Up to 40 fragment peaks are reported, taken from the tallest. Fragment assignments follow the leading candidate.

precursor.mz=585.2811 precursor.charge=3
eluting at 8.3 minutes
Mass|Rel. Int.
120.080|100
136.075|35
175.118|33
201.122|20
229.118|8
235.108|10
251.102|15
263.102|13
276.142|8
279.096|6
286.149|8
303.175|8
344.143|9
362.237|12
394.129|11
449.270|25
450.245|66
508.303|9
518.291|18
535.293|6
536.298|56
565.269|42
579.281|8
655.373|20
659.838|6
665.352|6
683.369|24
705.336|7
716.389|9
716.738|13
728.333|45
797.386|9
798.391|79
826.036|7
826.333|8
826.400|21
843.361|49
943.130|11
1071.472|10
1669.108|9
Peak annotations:
175.12	y1
303.18	y2
450.25	y3
565.27	y4
728.33	y5
843.36	y6
1071.47	y8
362.24	b1
449.27	b2
536.30	b3
683.37	b4
798.39	b5
286.15	y2-NH3
826.33	y6-NH3
518.29	b3-H2O
665.35	b4-H2O
508.30	a3
655.37	a4
579.28	prec-H2O³⁺
201.12	internal-DL-CO
229.12	internal-DL
235.11	internal-SF
251.10	internal-DY-CO
263.10	internal-FD
279.10	internal-DY
344.14	internal-DLD
120.08	imm F
136.08	imm Y
Likeliest peptide: [TMTpro]-GSSFDLDYDFQR, firm, 99%
Modifications: a TMTpro tag on the N-terminus
Mass error: -3.7 ppm
Backbone bonds with an ion: 11 of 11
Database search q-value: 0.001
Protein match: Isoform C1 of Heterogeneous nuclear ribonucleoproteins C1/C2 (HNRNPC, P07910-2)
Residues: 106-117
Protein's organism: Homo sapiens
Neutral mass: 1752.821 Da
Specificity: one end was not made by the enzyme
Order not fixed by the main ion series: none

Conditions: Species of origin: Homo sapiens. Sample details: run type: fraction series; material: spinal cord tissue; extract: high-pH reversed-phase peptide fraction; fraction: 57. Enzymatic digestion was performed using trypsin. Spectra were recorded on Orbitrap Astral using HCD fragmentation.